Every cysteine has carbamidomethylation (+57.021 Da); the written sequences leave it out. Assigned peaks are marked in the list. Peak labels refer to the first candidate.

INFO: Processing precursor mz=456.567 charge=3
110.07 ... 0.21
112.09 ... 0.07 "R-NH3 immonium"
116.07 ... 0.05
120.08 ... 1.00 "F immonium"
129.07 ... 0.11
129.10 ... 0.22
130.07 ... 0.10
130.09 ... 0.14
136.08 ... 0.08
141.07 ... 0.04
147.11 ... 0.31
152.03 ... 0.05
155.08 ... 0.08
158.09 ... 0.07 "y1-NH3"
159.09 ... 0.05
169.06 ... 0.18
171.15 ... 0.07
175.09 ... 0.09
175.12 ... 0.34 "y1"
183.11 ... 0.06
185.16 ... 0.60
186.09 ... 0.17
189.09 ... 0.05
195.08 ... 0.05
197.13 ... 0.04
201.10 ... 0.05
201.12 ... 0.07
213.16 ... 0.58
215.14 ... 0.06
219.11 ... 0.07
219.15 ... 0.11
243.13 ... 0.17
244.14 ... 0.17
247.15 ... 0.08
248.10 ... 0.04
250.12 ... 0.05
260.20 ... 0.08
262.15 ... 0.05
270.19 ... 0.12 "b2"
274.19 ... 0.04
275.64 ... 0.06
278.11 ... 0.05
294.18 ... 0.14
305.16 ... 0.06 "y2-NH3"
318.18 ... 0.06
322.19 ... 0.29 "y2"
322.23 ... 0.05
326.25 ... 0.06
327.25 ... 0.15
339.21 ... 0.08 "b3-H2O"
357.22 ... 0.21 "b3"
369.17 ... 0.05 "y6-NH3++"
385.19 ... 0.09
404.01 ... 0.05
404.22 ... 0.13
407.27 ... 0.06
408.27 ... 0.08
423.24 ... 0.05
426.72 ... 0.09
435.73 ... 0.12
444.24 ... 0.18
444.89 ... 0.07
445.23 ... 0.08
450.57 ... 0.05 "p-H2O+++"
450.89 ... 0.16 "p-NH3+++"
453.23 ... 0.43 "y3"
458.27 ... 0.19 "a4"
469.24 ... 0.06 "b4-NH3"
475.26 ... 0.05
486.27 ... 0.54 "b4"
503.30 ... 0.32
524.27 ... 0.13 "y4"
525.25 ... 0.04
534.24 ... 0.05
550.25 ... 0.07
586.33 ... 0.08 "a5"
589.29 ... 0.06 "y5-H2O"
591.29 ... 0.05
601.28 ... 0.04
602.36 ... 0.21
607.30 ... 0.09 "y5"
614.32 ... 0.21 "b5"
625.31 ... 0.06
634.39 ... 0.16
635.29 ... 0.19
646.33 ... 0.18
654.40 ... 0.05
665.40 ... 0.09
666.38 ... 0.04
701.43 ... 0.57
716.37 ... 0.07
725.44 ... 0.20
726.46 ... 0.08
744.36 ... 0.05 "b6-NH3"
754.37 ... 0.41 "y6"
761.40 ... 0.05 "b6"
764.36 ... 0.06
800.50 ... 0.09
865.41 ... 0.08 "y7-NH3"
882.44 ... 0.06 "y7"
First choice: RISEQFT[-18.0106]AMFR (prob. 0.90)
Calculated mass: 1366.6816 Da
Share of listed intensity explained: 36%
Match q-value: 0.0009
Precursor neutral mass: 1366.679 Da
Order not shown by the fragments: R1-I2

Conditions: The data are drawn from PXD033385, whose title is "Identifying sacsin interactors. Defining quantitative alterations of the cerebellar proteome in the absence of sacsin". The study covers Homo sapiens and Mus musculus. Experimental condition: strain: C57BL/6; material: cerebellum; genotype: Sacs knockout; extract: whole tissue lysate (8 M urea); method: Orbitrap Exploris 480. Digested with trypsin. Ion dissociation was performed by HCD.